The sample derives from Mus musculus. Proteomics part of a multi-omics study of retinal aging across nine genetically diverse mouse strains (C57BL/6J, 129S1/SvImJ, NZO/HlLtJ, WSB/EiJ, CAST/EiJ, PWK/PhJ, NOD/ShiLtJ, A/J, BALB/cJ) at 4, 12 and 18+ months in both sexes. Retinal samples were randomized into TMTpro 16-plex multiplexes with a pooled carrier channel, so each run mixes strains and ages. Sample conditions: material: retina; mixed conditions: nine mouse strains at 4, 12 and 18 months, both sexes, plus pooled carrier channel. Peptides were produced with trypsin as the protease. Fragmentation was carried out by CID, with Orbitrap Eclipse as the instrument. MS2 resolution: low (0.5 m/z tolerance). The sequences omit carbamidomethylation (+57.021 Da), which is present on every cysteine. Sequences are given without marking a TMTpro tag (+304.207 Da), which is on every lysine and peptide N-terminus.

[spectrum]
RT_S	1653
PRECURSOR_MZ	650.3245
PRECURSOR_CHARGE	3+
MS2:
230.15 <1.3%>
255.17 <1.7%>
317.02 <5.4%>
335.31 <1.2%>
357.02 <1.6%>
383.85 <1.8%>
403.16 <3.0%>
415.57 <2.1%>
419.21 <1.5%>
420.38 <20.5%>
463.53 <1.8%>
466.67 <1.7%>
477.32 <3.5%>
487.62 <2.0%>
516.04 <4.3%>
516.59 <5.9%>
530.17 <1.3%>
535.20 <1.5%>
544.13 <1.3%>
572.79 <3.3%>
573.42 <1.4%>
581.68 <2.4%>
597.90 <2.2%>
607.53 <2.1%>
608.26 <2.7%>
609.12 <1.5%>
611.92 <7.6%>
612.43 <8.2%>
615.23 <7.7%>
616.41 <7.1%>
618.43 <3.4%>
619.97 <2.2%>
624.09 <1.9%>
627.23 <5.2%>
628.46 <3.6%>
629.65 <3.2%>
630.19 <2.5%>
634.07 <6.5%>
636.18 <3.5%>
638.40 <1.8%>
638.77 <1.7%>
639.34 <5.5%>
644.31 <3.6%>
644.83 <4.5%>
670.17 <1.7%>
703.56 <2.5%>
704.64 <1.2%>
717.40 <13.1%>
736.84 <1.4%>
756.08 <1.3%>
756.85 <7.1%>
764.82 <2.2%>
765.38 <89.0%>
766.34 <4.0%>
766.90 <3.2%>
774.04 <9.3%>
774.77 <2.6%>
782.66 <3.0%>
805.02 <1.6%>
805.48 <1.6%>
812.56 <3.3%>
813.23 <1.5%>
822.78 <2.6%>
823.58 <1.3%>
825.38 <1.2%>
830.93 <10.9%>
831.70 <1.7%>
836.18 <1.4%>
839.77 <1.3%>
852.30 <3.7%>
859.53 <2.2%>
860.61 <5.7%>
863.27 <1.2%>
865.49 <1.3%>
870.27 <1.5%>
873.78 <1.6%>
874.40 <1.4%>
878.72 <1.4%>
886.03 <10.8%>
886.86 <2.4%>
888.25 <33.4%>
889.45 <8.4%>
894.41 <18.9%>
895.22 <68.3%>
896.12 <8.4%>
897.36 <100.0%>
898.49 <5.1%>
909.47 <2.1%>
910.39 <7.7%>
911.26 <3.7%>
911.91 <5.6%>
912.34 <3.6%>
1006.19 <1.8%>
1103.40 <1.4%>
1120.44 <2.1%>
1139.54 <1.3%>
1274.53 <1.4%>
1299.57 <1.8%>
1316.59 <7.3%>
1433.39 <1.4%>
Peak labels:
- y9, 1120.44
- y11, 1316.59
- y13++, 765.38
- b1, 420.38
- b2, 477.32
- b5++, 415.57
- b7++, 516.04
- b10++, 717.40
- b11++, 774.04
- b12++, 830.93
- b13++, 888.25
- b5-NH3, 812.56
Best candidate: DGRPVNSNCEINNR (prob. 99%)
Modified residues: only the fixed ones; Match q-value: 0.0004; Source protein: Pericentriolar material 1 protein (Pcm1, Q9R0L6); Organism: Mus musculus; Neutral mass: 1947.952 Da